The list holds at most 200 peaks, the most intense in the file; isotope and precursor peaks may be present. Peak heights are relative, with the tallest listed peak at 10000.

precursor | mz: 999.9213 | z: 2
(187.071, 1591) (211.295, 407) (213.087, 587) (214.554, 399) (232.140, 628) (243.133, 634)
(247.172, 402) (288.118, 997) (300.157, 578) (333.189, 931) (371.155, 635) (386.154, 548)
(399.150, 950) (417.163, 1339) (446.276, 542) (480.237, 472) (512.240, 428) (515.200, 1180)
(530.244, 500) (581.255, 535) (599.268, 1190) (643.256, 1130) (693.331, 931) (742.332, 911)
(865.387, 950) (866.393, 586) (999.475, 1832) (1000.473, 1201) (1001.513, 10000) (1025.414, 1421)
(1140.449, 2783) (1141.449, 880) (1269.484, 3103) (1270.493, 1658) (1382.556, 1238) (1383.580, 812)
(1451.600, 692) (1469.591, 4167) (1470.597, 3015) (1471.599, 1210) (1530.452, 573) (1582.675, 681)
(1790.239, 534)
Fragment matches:
187.071  int GE
213.087  b2-18
232.140  y2
243.133  int EI
288.118  b3
300.157  int GEI
333.189  y3
399.150  b4-18
417.163  b4
446.276  y4
512.240  b5-18
530.244  b5
599.268  b6-18
693.331  y6
865.387  y8
866.393  y8 M+1
1025.414  y9
1140.449  y10
1141.449  y10 M+1
1269.484  y11
1270.493  y11 M+1
1382.556  y12
1451.600  y13-18
1469.591  y13
1470.597  y13 M+1
1471.599  y13 M+2
1582.675  y14
Ranking:
#1 ETGEISLEDC(cam)GDSC(cam)LTGR (confidence 99%)
Molecular formula: C77H127N23O35S2
Error: -1.3 ppm
Matched intensity: 61%
Bond coverage: 12 of 17
Species: Aquifex aeolicus
Termini: one end was not made by the enzyme

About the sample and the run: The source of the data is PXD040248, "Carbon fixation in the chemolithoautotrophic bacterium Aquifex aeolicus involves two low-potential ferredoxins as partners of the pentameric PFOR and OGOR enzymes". Organism(s): Aquifex aeolicus. Recorded for this sample: strain: VF5; material: cells; medium: SME mineral medium with thiosulfate under H2/CO2; time: late exponential phase; extract: total protein extract (5% SDS), S-Trap digestion. The protease used was trypsin. Fragmentation: HCD; instrument: Q Exactive.